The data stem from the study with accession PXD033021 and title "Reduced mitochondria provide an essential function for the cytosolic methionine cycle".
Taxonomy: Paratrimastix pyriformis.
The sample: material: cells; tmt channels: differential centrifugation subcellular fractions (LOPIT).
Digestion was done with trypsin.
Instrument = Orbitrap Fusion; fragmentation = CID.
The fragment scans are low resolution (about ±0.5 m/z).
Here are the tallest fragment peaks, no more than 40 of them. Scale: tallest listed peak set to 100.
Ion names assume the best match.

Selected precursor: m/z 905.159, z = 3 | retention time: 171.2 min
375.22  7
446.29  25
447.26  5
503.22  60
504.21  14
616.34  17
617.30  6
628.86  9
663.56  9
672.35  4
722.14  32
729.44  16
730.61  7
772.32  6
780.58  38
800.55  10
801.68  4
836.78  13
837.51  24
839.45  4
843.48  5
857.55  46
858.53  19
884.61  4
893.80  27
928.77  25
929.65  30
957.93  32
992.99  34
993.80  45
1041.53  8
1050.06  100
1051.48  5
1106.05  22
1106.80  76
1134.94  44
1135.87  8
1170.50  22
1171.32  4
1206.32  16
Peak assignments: 375.22 is y3 | 446.29 is y4 | 503.22 is y5 | 616.34 is y6 | 729.44 is y7 | 800.55 is y8 | 857.55 is y9 | 1041.53 is y11 | 772.32 is b5 | 843.48 is b6 | 780.58 is b14²⁺ | 836.78 is b15²⁺ | 893.80 is b16²⁺ | 957.93 is b18²⁺ | 992.99 is b19²⁺ | 1050.06 is b20²⁺ | 1106.05 is b21²⁺ | 1134.94 is b22²⁺ | 1170.50 is b23²⁺ | 839.45 is y9-H2O | 722.14 is b13-H2O²⁺ | 884.61 is b16-H2O²⁺ | 928.77 is y10 or b17²⁺ | 447.26 is y4+i | 504.21 is y5+i | 617.30 is y6+i | 730.61 is y7+i | 801.68 is y8+i | 858.53 is y9+i
Plausible peptides: {"[+229.1629]-AQDVEAGDGTTSVVIIAGALLGAAER": "90%"}
Explained intensity: 74% | Backbone bonds with an ion: 12 of 25 | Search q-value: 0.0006 | Species: Paratrimastix pyriformis | Neutral mass: 2712.455 Da | Residues whose order the peaks leave open: A1-E5, G7-V14, A24-R26